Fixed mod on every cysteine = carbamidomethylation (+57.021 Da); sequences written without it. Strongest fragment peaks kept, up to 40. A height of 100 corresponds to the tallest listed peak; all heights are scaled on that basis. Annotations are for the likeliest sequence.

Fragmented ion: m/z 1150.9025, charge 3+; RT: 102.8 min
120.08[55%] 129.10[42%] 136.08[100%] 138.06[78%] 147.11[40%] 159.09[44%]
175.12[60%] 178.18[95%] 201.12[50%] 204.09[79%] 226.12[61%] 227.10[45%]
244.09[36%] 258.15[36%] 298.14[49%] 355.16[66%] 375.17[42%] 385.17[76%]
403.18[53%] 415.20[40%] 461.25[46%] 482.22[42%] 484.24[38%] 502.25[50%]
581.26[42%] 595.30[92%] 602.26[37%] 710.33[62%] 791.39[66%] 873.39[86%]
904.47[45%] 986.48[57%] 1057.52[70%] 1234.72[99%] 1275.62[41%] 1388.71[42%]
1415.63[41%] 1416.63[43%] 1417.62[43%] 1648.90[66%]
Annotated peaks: 791.39 is y6 | 986.48 is y17-H2O^2+ | 120.08 is immonium F | 461.25 is y3 | 904.47 is y7 | 159.09 is immonium W | 129.10 is y1-H2O | 1388.71 is y11 | 1275.62 is y10 | 415.20 is b3 | 147.11 is y1 | 602.26 is internal PM[Oxidation]GSNV | 258.15 is y2-NH3
Rank 1: IWDVNVNSVVSTFPM[Oxidation]GSNVLDQQLGCLWQK
Match probability: 60%
Other candidates: anything else, 40%

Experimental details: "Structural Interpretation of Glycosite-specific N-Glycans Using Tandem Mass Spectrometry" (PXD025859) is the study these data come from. Conditions of this sample: organism: Mus musculus; material: brain; treatment: untreated; extract: MAX glycopeptide enrichment. Peptides were generated by digestion with trypsin. Instrument: Orbitrap Fusion Lumos; fragmentation: HCD.